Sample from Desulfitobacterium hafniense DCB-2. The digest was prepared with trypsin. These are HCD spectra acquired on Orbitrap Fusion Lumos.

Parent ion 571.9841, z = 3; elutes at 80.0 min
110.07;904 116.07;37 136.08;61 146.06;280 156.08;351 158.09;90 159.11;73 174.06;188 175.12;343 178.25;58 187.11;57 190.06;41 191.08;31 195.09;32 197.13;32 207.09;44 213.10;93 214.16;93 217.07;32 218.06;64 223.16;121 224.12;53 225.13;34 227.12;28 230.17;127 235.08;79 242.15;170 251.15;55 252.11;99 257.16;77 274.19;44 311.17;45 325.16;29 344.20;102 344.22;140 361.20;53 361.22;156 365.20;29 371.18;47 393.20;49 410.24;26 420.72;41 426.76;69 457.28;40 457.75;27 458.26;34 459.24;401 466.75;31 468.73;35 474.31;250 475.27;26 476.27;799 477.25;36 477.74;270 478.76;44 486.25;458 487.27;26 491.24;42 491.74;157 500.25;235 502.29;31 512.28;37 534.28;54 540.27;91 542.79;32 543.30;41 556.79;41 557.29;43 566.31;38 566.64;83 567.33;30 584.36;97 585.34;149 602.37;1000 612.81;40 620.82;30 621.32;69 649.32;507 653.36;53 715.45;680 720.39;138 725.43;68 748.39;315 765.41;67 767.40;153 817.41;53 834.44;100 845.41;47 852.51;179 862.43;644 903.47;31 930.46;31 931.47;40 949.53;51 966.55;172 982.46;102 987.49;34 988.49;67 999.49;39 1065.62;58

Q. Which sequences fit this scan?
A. [+229.1629]-NDW[+3.9949]VNHIQISVR
Confidence: highly likely, 90%

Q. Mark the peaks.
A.
110.07  immonium H
158.09  y1-NH3
159.11  int SV-CO
175.12  y1
187.11  int SV
214.16  int IQ-CO
223.16  int HI-CO
224.12  int NH-CO
230.17  tag ion
242.15  int IQ
251.15  int HI
252.11  int NH
257.16  y2-NH3
274.19  y2
344.20  y3-NH3
344.22  b1
361.22  y3
365.20  int NHI
426.76  y7^2
457.28  y4-NH3
459.24  b2
474.31  y4
475.27  y8-NH3^2
491.24  b6-H2O^2
491.74  b6-NH3^2
500.25  b6^2
556.79  b7^2
557.29  b7^2 isotope
566.31  precursor-NH3^3
584.36  y5-H2O
585.34  y5-NH3
602.37  y5
620.82  b8^2
621.32  a3
649.32  b3
715.45  y6
720.39  a4
748.39  b4
834.44  a5
845.41  b5-NH3
852.51  y7
862.43  b5
949.53  y8-NH3
966.55  y8
982.46  b6-NH3
999.49  b6
1065.62  y9

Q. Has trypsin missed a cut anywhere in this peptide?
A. Missed cleavages: none.

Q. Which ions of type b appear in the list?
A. b1, b2, b3, b4, b5, b6, b7 and b8.